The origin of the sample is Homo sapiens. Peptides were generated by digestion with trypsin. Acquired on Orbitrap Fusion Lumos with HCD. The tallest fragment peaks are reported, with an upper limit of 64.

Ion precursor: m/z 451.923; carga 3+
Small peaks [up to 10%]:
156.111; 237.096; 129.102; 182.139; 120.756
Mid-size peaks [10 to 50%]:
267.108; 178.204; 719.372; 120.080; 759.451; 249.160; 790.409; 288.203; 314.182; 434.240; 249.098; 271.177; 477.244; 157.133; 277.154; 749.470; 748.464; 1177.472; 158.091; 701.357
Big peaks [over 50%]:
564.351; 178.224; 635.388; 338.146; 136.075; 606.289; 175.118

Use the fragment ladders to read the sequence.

Precursor at m/z 451.923 and 3+, hence neutral mass 1352.747 Da.

y series | from C-terminus | start H2O + H+ (19.018):
y1 175.118: +156.100 = R
y2 288.203: +113.085 = L/I
y4 564.351: +276.148 = tentatively L/I + Y, order unknown
y5 635.388: +71.037 = A
y6 748.464: +113.076 = L/I
The last y ion falls 605.29 short of MH+, which corresponds to an unresolved gap

b-ion series, N-terminus onward, starting at 1.007 (a proton):
b(n) 314.182: +313.175 = an unresolved gap
b(n) 477.244: +163.062 = Y
b(n) 606.289: +129.045 = E
b(n) 719.372: +113.083 = L/I
b(n) 790.409: +71.037 = A

Putting the steps together: (313.175 Da)YELA(276.148 Da)LR. This is not a full sequence. L stands for leucine or isoleucine, which have the same mass.

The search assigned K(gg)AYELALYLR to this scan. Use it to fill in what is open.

K(gg)A accounts for the 313.175 gap (calc. 313.175).
LY accounts for the 276.148 gap (calc. 276.147).
Total: 1352.745 Da calculated, 1352.747 Da from the precursor.

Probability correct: 99%
Fragment assignments:
  136.075 imm(Y)
  158.091 y1-NH3
  175.118 y1
  249.160 int LY-CO
  271.177 y2-NH3
  277.154 int LY
  288.203 y2
  314.182 b2
  434.240 y3-NH3
  477.244 b3
  564.351 y4
  606.289 b4
  635.388 y5
  701.357 b5-H2O
  719.372 b5
  748.464 y6
  790.409 b6